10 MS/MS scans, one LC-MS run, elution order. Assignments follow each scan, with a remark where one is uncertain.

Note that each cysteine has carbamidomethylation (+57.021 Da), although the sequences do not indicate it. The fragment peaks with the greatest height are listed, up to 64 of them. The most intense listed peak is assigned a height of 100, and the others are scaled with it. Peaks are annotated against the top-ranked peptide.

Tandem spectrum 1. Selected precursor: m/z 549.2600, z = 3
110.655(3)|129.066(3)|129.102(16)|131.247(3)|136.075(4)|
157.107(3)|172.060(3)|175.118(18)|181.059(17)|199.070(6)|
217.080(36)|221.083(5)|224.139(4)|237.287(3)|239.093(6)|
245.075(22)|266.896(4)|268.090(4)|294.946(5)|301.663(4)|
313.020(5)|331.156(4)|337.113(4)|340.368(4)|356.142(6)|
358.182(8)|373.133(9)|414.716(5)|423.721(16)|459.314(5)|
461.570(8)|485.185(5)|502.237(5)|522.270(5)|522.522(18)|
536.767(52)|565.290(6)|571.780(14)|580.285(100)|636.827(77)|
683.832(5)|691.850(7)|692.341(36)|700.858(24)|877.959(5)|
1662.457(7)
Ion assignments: 580.285 -> y9^2 | 636.827 -> y10^2 | 536.767 -> y8^2 | 217.080 -> a2 | 692.341 -> y11-17^2 | 700.858 -> y11^2 | 245.075 -> b2 | 175.118 -> y1 | 423.721 -> y6^2 | 571.780 -> y9-17^2 | 373.133 -> b3 | 691.850 -> y11-18^2 | 356.142 -> int(PEE) | 459.314 -> y3 | 414.716 -> y6-18^2 | 485.185 -> int(PEEE) | 157.107 -> y1-18
Peptide matches:
1) DEQLSPEEEEKRR as its M+1 isotope (high, 90%)
Calculated monoisotopic mass: 1643.7751 Da | Order taken from the database: D1-E2, P6-E7, K11-R12

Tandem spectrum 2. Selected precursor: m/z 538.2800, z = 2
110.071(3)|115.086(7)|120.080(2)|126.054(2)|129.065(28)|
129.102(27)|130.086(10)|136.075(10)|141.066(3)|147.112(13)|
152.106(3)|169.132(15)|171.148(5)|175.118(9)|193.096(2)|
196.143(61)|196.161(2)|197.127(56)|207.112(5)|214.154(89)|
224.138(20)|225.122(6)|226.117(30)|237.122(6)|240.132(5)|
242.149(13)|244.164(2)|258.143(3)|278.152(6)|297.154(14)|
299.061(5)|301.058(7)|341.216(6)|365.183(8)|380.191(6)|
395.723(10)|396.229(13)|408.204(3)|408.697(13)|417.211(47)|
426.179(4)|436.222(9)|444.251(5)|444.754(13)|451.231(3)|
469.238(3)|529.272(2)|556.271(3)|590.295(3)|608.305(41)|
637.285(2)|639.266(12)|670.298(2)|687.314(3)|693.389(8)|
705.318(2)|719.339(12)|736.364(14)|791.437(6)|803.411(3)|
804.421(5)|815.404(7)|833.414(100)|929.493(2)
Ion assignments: 833.414 -> y8 | 214.154 -> a2 | 417.211 -> y8^2 | 608.305 -> y6 | 226.117 -> int(PQ) | 129.102 -> y1-18 | 224.138 -> b2-18 | 736.364 -> y7 | 297.154 -> int(PQA) | 147.112 -> y1 | 242.149 -> b2 | 408.697 -> y8-17^2 | 719.339 -> y7-17 | 130.086 -> y1-17 | 436.222 -> y4 | 365.183 -> y3 | 815.404 -> y8-18 | 278.152 -> y2 | 225.122 -> b2-17 | 469.238 -> int(PQATA) | 556.271 -> int(PQATAS) | 408.204 -> y8-18^2 | 590.295 -> y6-18 | 529.272 -> p-17^2
Peptide matches:
1) QIPQATASMK as its M+1 isotope (high, 90%)
Calculated monoisotopic mass: 1073.5539 Da | Order taken from the database: Q1-I2, A5-T6

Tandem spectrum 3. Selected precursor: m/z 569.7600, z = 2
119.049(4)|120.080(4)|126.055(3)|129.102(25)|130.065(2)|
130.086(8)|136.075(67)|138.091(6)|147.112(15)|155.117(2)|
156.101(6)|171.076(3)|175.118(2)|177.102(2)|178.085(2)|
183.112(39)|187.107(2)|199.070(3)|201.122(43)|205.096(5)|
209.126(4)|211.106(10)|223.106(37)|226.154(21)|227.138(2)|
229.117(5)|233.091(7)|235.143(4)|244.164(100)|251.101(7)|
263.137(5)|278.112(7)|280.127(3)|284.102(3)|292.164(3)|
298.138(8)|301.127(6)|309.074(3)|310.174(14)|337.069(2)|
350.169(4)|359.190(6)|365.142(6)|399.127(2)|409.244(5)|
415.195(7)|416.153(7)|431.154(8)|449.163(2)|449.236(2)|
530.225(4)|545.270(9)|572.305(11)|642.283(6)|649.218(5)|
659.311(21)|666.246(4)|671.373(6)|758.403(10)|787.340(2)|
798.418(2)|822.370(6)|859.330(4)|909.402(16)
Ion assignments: 244.164 -> y2 | 136.075 -> imm Y | 201.122 -> a2 | 223.106 -> int(SY-28) | 129.102 -> y1-18 | 659.311 -> y5 | 226.154 -> y2-18 | 909.402 -> y7 | 147.112 -> y1 | 211.106 -> b2-18 | 545.270 -> y4 | 298.138 -> b3-18 | 130.086 -> y1-17 | 278.112 -> int(YN) | 416.153 -> int(NWD) | 233.091 -> int(SY-18) | 251.101 -> int(SY) | 365.142 -> int(SYN) | 359.190 -> y3 | 642.283 -> y5-17 | 301.127 -> int(NW) | 822.370 -> y6 | 229.117 -> b2 | 350.169 -> int(VSY) | 187.107 -> int(VS) | 227.138 -> y2-17
Peptide matches:
1) EVSYNWDPK as its M+1 isotope (high, 90%)
Calculated monoisotopic mass: 1136.5138 Da | Order taken from the database: E1-V2

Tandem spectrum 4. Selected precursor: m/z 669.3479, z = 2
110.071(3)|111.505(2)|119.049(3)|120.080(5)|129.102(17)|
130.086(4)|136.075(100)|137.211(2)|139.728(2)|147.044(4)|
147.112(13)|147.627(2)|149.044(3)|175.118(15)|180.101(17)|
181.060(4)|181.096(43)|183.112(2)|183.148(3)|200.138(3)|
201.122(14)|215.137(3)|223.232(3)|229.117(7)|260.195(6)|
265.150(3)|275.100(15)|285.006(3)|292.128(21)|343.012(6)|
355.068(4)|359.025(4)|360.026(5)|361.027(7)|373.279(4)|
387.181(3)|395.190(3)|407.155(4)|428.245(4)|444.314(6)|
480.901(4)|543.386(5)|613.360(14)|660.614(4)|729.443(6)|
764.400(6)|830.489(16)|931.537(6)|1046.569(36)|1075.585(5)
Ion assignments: 136.075 -> imm Y | 1046.569 -> y10 | 292.128 -> b2 | 129.102 -> y1-18 | 830.489 -> y8 | 275.100 -> b2-17 | 147.112 -> y1 | 931.537 -> y9 | 444.314 -> y4 | 729.443 -> y7 | 260.195 -> y2 | 543.386 -> y5 | 373.279 -> y3 | 407.155 -> b3 | 130.086 -> y1-17
Peptide matches:
1) YQDTTADVALLK (very high, 99%)
Calculated monoisotopic mass: 1336.6874 Da | Order taken from the database: Y1-Q2, A6-D7

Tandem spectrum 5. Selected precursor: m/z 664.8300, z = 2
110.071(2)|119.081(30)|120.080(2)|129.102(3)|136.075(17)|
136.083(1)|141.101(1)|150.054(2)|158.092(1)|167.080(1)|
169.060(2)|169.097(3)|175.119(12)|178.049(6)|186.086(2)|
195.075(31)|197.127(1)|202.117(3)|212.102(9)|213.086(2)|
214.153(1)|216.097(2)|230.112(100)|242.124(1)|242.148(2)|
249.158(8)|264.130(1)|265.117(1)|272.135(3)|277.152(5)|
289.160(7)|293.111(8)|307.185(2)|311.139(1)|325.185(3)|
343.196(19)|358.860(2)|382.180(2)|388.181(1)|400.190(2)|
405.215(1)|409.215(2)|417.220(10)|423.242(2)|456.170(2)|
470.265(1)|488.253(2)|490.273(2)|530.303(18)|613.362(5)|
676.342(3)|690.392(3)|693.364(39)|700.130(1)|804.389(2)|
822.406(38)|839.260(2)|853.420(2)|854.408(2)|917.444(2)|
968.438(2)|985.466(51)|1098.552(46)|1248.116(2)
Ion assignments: 230.112 -> b2 | 985.466 -> y7 | 1098.552 -> y8 | 693.364 -> y5 | 822.406 -> y6 | 343.196 -> b3 | 530.303 -> y4 | 136.075 -> imm Y | 175.119 -> y1 | 417.220 -> y3 | 212.102 -> b2-18 | 249.158 -> int(LY-28) | 293.111 -> int(YE) | 289.160 -> y2 | 277.152 -> int(LY) | 325.185 -> b3-18 | 202.117 -> a2 | 676.342 -> y5-17 | 272.135 -> y2-17 | 400.190 -> y3-17 | 213.086 -> b2-17 | 804.389 -> y6-18 | 968.438 -> y7-17 | 242.148 -> int(QL) | 488.253 -> b4-18 | 214.153 -> int(QL-28) | 158.092 -> y1-17 | 405.215 -> int(QLY) | 265.117 -> int(YE-28)
Peptide matches:
1) TQLYEYLQNR as its M+1 isotope (high, 90%)
Calculated monoisotopic mass: 1326.6568 Da | Order taken from the database: T1-Q2

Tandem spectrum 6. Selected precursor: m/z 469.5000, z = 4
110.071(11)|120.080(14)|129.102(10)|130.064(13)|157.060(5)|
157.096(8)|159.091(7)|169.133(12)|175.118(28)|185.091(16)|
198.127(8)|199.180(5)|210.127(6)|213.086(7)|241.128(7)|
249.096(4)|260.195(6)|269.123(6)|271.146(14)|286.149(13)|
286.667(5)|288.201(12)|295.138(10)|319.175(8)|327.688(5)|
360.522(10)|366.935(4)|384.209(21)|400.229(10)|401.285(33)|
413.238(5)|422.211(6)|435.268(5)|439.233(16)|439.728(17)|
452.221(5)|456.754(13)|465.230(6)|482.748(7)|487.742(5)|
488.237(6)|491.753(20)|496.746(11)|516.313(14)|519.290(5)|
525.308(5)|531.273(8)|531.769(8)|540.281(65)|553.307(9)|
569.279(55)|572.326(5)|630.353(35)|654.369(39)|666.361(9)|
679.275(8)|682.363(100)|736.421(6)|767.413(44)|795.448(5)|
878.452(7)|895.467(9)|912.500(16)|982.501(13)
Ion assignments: 682.363 -> b5 | 540.281 -> y9^2 | 569.279 -> b4 | 767.413 -> y6 | 654.369 -> a5 | 630.353 -> y5 | 401.285 -> y3 | 175.118 -> y1 | 384.209 -> y6^2 | 491.753 -> y8^2 | 439.728 -> y7-17^2 | 439.233 -> y7-18^2 | 185.091 -> int(PS) | 516.313 -> y4 | 982.501 -> y8 | 286.149 -> b2 | 288.201 -> y2 | 110.071 -> imm H | 360.522 -> y9^3 | 895.467 -> y7 | 531.769 -> y9-17^2 | 679.275 -> int(PSQHND) | 531.273 -> y9-18^2 | 157.096 -> int(PS-28) | 159.091 -> imm W | 482.748 -> y8-18^2 | 269.123 -> b2-17 | 795.448 -> b6
Peptide matches:
1) REPWLLPSQHNDIIR as its M+1 isotope (high, 90%)
Calculated monoisotopic mass: 1872.9959 Da | Order taken from the database: R1-E2, P3-W4

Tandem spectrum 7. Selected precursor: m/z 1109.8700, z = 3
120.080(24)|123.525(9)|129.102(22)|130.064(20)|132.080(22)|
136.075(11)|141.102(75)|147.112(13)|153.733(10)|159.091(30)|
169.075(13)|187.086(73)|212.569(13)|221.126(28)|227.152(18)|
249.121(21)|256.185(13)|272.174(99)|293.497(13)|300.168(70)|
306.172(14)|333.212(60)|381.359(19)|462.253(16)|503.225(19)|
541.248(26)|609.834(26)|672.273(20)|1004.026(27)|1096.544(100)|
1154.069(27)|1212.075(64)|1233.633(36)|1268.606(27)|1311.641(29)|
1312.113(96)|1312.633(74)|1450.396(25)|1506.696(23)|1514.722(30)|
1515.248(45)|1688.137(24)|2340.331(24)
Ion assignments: 1096.544 -> y19^2 | 272.174 -> a2 | 300.168 -> b2 | 333.212 -> y3 | 1233.633 -> y11 | 159.091 -> imm W | 1514.722 -> y27^2 | 1311.641 -> y23^2 | 1154.069 -> y20^2 | 541.248 -> b5-18 | 120.080 -> imm F | 129.102 -> y1-18 | 462.253 -> y4 | 147.112 -> y1 | 136.075 -> imm Y
Peptide matches:
1) LWSN(deam)GFSLDDGELRPYNEPTNAQFLESVK (low, 45%)
2) LWSNGFSLDDGELRPYNEPTNAQFLESVK as its M+1 isotope (low, 40%)
3) LWSNGFSLDDGELRPYN(deam)EPTNAQFLESVK (very low, 5%)

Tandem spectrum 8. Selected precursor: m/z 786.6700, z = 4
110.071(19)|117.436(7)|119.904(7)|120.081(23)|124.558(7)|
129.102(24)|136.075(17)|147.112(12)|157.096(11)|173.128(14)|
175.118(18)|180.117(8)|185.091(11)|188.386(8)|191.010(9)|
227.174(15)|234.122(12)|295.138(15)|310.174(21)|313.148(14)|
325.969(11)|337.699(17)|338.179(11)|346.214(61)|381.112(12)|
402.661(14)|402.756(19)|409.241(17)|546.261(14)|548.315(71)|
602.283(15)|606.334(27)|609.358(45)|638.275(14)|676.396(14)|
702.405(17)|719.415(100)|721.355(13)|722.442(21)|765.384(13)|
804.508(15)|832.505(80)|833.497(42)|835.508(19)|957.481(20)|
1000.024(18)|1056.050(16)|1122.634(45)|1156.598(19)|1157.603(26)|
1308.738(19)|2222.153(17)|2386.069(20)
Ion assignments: 719.415 -> b7 | 832.505 -> b8 | 609.358 -> y5 | 1122.634 -> y10 | 606.334 -> b6 | 129.102 -> y1-18 | 310.174 -> y2 | 722.442 -> y6 | 1308.738 -> y12 | 1156.598 -> y21^2 | 110.071 -> imm H | 1000.024 -> y18^2 | 136.075 -> imm Y | 409.241 -> y3 | 804.508 -> a8 | 227.174 -> int(LL) | 147.112 -> y1 | 185.091 -> int(PS) | 157.096 -> int(VG)
Peptide matches:
1) AGLLHNILPSQ(deam)STDLHHSVGTELLSLVYK (low, 55%)
2) AGLLHNILPSQSTDLHHSVGTELLSLVYK as its M+1 isotope (very low, 35%)
The 1 Da shift has two readings: isotope or deamidation.

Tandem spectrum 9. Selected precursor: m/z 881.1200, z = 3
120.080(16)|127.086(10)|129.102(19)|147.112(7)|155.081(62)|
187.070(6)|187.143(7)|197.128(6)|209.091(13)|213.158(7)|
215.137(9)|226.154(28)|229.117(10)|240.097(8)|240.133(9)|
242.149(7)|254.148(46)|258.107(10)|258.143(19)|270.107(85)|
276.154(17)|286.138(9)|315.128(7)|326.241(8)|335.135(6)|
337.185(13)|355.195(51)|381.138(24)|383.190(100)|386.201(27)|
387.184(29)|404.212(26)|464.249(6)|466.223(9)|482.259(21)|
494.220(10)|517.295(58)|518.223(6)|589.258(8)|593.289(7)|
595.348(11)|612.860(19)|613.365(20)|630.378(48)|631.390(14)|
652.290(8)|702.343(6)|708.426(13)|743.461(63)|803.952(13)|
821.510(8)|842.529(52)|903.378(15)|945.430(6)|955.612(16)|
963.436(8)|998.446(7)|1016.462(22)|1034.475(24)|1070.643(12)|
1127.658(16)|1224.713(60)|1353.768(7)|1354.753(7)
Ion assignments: 383.190 -> int(PGVE) | 270.107 -> int(PGD) | 743.461 -> y6 | 155.081 -> int(PG) | 1224.713 -> y11 | 517.295 -> y4 | 842.529 -> y7 | 630.378 -> y5 | 254.148 -> int(PGV) | 387.184 -> y3-17 | 386.201 -> y3-18 | 404.212 -> y3 | 1034.475 -> b10 | 1016.462 -> b10-18 | 482.259 -> int(PGDIV) | 613.365 -> y11^2 iso1 | 612.860 -> y11^2 | 129.102 -> y1-18 | 258.143 -> y2-18 | 276.154 -> y2 | 120.080 -> imm F | 1127.658 -> y10 | 955.612 -> y8 | 803.952 -> y15^2 | 1070.643 -> y9 | 127.086 -> int(PG-28) | 229.117 -> int(VE) | 258.107 -> int(QE) | 215.137 -> b2 | 286.138 -> int(GVE) | 963.436 -> b9 | 240.097 -> int(QE-18) | 326.241 -> int(IVL) | 147.112 -> y1 | 187.143 -> a2 | 213.158 -> int(IV) | 315.128 -> int(ADQ) | 242.149 -> int(LQ) | 945.430 -> b9-18 | 187.070 -> int(GE) | 197.128 -> b2-18 | 702.343 -> b7-18
Peptide matches:
1) ITFTGEADQAPGVEPGDIVLLLQEK as its M+1 isotope (high, 90%)
Calculated monoisotopic mass: 2639.3694 Da | Order taken from the database: I1-T2, F3-Q9, P11-E14

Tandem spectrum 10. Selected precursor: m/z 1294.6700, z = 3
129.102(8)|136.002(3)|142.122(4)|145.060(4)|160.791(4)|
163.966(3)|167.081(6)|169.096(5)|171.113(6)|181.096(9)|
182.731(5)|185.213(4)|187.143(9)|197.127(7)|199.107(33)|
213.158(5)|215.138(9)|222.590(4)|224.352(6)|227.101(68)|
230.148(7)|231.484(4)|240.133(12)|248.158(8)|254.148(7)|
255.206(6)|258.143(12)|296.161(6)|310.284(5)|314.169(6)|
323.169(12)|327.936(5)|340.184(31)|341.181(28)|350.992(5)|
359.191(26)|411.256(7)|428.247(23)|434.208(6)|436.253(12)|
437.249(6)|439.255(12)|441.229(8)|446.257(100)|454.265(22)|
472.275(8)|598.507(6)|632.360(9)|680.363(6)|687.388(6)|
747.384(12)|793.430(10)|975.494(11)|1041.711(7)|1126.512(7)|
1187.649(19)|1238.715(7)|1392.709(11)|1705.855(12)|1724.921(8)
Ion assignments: 446.257 -> y4 | 227.101 -> int(PE) | 199.107 -> int(TP) | 340.184 -> int(PEI) | 359.191 -> int(GSLT) | 428.247 -> y4-18 | 454.265 -> b5-18 | 1187.649 -> y11 | 258.143 -> b3 | 1705.855 -> y32^2 | 439.255 -> int(PEIV) | 240.133 -> b3-18 | 747.384 -> y7 | 975.494 -> y9 | 1392.709 -> y26^2 | 793.430 -> y15^2 | 215.138 -> int(LT) | 181.096 -> int(TP-18) | 632.360 -> y6 | 187.143 -> int(LT-28) | 248.158 -> y2 | 472.275 -> b5 | 129.102 -> y1-18 | 441.229 -> int(LTPE) | 230.148 -> a3 | 197.127 -> int(VP) | 680.363 -> b7-18 | 171.113 -> b2 | 213.158 -> int(IV) | 145.060 -> int(GS)
Peptide matches:
1) LGSLTPEIVSTPSSPEEEDKSILN(deam)AVVLIDDSVPTTK (high, 85%)
2) something unlisted (very low, 15%)
Calculated monoisotopic mass: 3880.9933 Da | Order taken from the database: L1-G2, L4-T5, P6-T11, P12-I22, L23-V26, V27-L28, I29-D30, S32-V33, P34-T35, T36-K37

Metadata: Species of origin: Homo sapiens. Enzyme used for proteolysis: trypsin. Dissociation method: HCD.